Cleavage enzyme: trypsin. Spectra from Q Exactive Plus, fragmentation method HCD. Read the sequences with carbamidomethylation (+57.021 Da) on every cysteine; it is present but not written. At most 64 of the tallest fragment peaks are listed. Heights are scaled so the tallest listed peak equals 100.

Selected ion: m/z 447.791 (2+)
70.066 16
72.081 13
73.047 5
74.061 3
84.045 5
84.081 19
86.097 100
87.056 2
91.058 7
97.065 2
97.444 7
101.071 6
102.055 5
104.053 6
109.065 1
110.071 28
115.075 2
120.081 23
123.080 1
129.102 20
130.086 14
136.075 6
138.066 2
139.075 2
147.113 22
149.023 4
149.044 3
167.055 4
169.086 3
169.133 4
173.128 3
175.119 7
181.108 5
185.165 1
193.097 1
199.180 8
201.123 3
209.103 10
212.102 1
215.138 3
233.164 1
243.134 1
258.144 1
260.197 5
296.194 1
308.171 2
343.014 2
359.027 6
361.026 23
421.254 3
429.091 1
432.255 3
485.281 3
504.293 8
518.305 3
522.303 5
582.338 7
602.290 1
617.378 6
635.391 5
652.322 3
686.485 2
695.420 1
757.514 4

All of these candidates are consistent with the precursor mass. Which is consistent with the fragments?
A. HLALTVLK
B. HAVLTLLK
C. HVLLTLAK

B fits best.

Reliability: very strong
Ion assignments:
y1	147.113
y2	260.197
y6	686.485
y7	757.514
b2	209.103
b3	308.171
b4	421.254
b5	522.303
b6	635.391
y1-H2O	129.102
y1-NH3	130.086
b5-H2O	504.293
b6-H2O	617.378
a2	181.108
LT internal	215.138
Imm-V	72.081
Imm-T	74.061
Imm-K-NH3	84.081
Imm-L/I	86.097
Imm-H	110.071